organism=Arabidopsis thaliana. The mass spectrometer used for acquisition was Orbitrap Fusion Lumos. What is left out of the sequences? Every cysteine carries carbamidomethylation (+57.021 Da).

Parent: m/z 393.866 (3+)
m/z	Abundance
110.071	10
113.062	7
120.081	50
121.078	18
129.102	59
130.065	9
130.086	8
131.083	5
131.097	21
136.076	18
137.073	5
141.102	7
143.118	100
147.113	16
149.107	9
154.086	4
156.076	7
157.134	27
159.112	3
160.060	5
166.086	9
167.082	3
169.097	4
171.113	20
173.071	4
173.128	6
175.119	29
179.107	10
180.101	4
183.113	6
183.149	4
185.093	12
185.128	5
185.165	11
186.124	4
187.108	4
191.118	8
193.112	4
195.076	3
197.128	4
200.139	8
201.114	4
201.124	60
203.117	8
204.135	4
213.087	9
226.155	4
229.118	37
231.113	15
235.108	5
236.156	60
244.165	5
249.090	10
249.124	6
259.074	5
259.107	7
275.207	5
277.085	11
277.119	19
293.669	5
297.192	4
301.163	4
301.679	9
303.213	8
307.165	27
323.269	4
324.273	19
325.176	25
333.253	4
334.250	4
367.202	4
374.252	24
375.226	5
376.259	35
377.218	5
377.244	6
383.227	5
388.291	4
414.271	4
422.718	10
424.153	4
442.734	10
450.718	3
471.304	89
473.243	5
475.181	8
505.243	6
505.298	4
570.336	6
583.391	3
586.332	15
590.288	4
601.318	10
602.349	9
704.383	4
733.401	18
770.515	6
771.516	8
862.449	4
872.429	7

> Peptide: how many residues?
It has 10 residues.

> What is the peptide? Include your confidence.
GLM[+15.9949]EFDPAKR
How sure: firm

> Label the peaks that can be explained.
- a2+, 143.12
- y4+, 471.30
- y4++, 236.16
- Imm-F, 120.08
- y1+, 175.12
- y3+, 374.25
- b2+, 171.11
- y6+, 733.40
- y5+, 586.33
- y7-H2O++, 422.72
- y2+, 303.21
- y8++, 505.24
- y5++, 293.67
- y8-CH4SO++, 473.24
- y6++, 367.20
- y7+, 862.45
- int PAK, 297.19
- int M[+15.9949]EF, 424.15
- prec++, 590.29